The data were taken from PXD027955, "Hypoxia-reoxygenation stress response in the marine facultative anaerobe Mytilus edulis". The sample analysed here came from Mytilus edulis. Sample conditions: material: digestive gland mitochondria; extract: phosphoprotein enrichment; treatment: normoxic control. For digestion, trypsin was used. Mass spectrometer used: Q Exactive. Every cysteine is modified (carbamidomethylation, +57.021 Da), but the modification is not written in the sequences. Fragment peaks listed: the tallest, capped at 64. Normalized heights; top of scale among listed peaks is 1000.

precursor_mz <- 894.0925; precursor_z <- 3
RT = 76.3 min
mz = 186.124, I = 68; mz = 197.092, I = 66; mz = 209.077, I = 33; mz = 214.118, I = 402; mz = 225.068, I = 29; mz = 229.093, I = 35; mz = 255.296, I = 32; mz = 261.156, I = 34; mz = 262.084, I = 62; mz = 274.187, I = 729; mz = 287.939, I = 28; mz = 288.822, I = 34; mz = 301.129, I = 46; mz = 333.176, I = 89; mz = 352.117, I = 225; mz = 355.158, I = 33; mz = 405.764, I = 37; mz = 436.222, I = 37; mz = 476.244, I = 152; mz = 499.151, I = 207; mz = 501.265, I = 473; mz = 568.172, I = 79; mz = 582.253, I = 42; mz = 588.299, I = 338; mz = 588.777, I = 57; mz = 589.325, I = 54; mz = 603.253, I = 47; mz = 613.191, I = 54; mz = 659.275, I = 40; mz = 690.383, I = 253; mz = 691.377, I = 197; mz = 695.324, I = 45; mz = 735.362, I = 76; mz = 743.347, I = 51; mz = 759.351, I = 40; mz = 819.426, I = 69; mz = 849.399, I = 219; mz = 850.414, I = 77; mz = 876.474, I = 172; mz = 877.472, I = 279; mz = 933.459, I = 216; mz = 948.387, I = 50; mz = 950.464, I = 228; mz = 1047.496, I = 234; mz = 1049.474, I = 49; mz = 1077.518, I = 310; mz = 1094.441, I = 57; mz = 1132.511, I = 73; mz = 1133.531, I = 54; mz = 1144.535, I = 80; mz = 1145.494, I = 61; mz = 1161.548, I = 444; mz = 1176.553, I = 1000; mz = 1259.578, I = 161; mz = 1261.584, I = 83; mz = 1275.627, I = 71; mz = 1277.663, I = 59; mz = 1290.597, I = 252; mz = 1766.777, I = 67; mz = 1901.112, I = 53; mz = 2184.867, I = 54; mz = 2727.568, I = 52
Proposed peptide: VNVSSQYHSEQFLNNNETISDVR (0.90)
Modified residues: none | Calculated mass: 2679.2525 Da | Explained intensity: 34% | Protein's organism: Mytilus edulis | Observed mass: 2679.256 Da | Residues whose order the peaks leave open: V1-N2, V3-Q11, F12-L13, S20-D21, V22-R23
Peak assignments:
m/z 274.187: y2
m/z 1161.548: y10
m/z 214.118: b2
m/z 690.383: y6
m/z 1047.496: y9
m/z 933.459: y8
m/z 1259.578: b11
m/z 476.244: y4
m/z 1144.535: y10-NH3
m/z 1132.511: y19-NH3²⁺
m/z 819.426: y7
m/z 186.124: a2
m/z 197.092: b2-NH3
m/z 589.325: y5